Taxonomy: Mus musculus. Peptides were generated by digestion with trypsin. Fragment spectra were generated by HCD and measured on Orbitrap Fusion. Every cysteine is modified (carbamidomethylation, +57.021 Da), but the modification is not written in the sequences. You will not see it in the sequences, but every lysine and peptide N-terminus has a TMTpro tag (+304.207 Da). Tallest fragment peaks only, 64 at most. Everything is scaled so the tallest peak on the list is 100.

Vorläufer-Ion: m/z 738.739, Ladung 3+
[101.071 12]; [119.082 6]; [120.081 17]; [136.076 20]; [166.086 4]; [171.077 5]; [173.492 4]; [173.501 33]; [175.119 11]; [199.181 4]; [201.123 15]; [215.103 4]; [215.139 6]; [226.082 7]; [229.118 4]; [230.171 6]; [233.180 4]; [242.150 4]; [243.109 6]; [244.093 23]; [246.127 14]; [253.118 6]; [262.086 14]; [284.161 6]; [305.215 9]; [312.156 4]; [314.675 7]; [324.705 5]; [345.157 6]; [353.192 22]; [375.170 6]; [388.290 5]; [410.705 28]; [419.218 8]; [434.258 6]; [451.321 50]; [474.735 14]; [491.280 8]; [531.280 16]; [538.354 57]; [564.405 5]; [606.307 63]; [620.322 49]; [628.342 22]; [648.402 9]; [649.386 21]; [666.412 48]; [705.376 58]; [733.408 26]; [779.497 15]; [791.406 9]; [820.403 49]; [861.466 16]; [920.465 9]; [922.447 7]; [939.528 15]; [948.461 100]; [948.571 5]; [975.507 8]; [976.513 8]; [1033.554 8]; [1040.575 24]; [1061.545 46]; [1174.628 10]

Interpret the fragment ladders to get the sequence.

Neutral precursor mass: 2213.195 Da, from m/z 738.739 at charge 3+.

Stepping through the y ions from the C-terminus, beginning from water plus a proton (19.018):
y1 451.321: +432.303 = K(+304.21)
y2 538.354: +87.033 = S
y3 666.412: +128.058 = Q
y4 779.497: +113.085 = L/I
y5 939.528: +160.031 = C(+57.02)
y6 1040.575: +101.047 = T
Remainder from the last y ion to MH+: 1173.63 = unidentified residues

Reading the b ions from the N-terminus, with a proton (1.007) as the start:
b? 491.280: +490.273 = a gap, perhaps W, or A + D, or E + G, after taking off the terminal +304.21
b? 606.307: +115.027 = D
b? 705.376: +99.069 = V
b? 820.403: +115.027 = D
b? 948.461: +128.058 = Q
b? 1061.545: +113.084 = L/I
b? 1174.628: +113.083 = L/I

That gives [490.273 Da]DVDQLLTCLQSK; these steps do not settle the rest. Leu and Ile weigh the same, so both are written L.

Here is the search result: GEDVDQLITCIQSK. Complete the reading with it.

490.273 Da is [TMTpro]-GE, whose residues add up to 490.271.
Calculated mass 2213.186 Da; observed 2213.195 Da.

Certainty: high, 99%
Peak labels: imm Q (101.07), int(DV) (215.10), int(IT) (215.14), int(QL) (242.15), int(DQ) (244.09), int(TC) (262.09), cleaved tag (305.22), y3-H2O++ (324.71), int(ITC) (375.17), y1+ (451.32), b2+ (491.28), y2+ (538.35), b3+ (606.31), y3-H2O+ (648.40), y3-NH3+ (649.39), y3+ (666.41), b4+ (705.38), y4+ (779.50), b5+ (820.40), a6+ (920.47), y5+ (939.53), b6+ (948.46), a7+ (1033.55), y6+ (1040.58), b7+ (1061.55), b8+ (1174.63)